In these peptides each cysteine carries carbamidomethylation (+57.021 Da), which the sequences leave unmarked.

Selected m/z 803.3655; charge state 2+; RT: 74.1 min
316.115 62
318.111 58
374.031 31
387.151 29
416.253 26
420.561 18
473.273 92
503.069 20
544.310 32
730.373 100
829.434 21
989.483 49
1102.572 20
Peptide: not identified

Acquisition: This sample is of Caenorhabditis elegans origin. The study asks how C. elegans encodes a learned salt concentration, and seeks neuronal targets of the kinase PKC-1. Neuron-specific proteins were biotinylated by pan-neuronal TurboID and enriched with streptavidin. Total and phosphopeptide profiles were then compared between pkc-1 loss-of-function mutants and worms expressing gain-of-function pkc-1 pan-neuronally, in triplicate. The sample: material: whole animals, neuronal proteins labelled by TurboID; genotype: pkc-1(nj3) loss of function; pan-neuronal TurboID; time: young adult; extract: streptavidin-enriched proteins, total peptides. Proteolysis: trypsin. How were the spectra acquired? On Q Exactive HF, using HCD.